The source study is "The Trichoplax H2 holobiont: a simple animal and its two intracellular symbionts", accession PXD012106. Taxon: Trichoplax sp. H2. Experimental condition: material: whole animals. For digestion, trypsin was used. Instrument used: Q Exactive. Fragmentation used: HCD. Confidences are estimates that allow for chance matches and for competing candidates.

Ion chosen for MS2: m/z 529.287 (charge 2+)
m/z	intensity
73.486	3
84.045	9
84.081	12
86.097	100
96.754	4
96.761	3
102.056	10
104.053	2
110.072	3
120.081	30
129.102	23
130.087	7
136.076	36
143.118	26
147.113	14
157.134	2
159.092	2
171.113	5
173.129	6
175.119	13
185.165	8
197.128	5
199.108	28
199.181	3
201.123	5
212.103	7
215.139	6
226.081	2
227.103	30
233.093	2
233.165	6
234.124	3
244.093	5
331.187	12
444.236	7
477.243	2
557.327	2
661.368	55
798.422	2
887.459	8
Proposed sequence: GLPEPELFR
Posterior probability: 0.85
Cleavages seen: 3 of 8 | Source protein: Choline/carnitine acyltransferase domain-containing protein (TRIADDRAFT_33379, B3SCI6) | Protein positions: 519-527 | Order not fixed by the main ion series: G1-L2, P3-E4, P5-F8
Assigned peaks: L/I immonium 86.097 | y5 661.368 | F immonium 120.081 | int(PE) 227.103 | int(PE-CO) 199.108 | a2 143.118 | y1 175.119 | y5²⁺ 331.187 | E immonium 102.056 | E-H2O immonium 84.045 | y7 887.459 | y7²⁺ 444.236 | b2 171.113